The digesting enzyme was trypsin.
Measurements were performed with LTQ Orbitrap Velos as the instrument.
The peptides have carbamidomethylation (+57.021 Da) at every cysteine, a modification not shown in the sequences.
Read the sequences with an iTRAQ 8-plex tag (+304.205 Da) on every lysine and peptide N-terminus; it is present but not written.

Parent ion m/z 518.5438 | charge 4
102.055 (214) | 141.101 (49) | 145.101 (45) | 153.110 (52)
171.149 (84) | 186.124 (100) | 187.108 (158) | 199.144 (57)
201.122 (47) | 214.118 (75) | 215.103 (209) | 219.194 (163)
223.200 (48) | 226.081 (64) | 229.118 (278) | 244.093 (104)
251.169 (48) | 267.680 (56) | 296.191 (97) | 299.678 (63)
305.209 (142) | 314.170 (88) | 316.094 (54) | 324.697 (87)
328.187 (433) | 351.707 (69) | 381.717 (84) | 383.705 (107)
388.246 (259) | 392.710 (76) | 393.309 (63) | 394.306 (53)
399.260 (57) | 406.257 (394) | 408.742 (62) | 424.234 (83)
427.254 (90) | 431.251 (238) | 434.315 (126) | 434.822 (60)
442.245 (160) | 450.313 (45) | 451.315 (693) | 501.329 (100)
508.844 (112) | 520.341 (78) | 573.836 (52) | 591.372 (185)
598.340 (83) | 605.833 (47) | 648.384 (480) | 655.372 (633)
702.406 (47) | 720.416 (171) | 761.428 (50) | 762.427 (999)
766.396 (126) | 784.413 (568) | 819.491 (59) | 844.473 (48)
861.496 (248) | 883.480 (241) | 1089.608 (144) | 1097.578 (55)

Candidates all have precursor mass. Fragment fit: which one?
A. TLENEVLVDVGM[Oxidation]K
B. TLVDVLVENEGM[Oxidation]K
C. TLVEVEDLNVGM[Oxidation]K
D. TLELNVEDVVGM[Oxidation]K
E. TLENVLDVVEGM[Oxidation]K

It is E, TLENVLDVVEGM[Oxidation]K.

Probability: 0.99
What each peak is:
- immonium E, 102.06
- internal VV-CO, 171.15
- internal NV-CO, 186.12
- internal DV-CO, 187.11
- internal VV, 199.14
- internal LD-CO, 201.12
- internal NV, 214.12
- internal DV, 215.10
- internal EN-H2O, 226.08
- internal LD, 229.12
- internal EN, 244.09
- y2-CH4SO++, 267.68
- y3-CH4SO++, 296.19
- y2++, 299.68
- cleaved tag, 305.21
- internal DVV, 314.17
- y3++, 328.19
- y4-H2O++, 383.71
- y4++, 392.71
- b1, 406.26
- internal VLDV, 427.25
- y5++, 442.25
- y1, 451.32
- b2-H2O, 501.33
- y8-CH4SO++, 573.84
- y3-CH4SO, 591.37
- y8++, 605.83
- b3, 648.38
- y3, 655.37
- y4-CH4SO, 720.42
- b4, 762.43
- y4-H2O, 766.40
- y4, 784.41
- b5-NH3, 844.47
- b5, 861.50
- y5, 883.48
- b7, 1089.61
- y7, 1097.58